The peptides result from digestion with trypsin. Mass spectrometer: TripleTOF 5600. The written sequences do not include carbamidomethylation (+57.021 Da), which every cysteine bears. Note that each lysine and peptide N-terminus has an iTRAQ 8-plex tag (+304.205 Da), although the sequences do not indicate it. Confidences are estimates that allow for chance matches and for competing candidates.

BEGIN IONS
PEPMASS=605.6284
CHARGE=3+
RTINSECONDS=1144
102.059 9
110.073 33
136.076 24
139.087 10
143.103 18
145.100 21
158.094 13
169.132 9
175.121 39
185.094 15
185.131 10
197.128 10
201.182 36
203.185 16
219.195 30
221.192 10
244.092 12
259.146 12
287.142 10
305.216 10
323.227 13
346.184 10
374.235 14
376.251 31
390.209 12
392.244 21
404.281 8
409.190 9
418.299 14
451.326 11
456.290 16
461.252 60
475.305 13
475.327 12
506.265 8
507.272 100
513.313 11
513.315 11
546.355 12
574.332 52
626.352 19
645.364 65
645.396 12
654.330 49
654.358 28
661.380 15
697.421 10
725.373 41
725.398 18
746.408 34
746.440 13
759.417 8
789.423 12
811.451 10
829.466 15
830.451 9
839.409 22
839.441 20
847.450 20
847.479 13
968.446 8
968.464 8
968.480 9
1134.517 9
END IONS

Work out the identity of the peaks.
y(1) +R (175.121); y(3) +NT (390.209); y(4) +A (461.252); y(5) +I (574.332); y(6) +A (645.364); y(7) +T (746.408); y(8) +T (847.450); b(1) +S (392.244); b(2) +D (507.272); b(3) +F (654.330); b(4) +A (725.373); b(5) +N (839.409); b(6) +E (968.464); y(1)-17 (158.094); y(8)-18 (829.466); y(8)-17 (830.451); a(3) (626.352); int. NE (244.092)

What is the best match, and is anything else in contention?
SDFANETTAIANTR (99%)

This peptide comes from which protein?
SHSP domain-containing protein (Ahy_A07g032017, A0A444YD22), residues 41 to 54.

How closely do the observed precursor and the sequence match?
Calc. m/z 605.6444, error -26.4 ppm.

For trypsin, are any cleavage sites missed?
Missed sites: 0.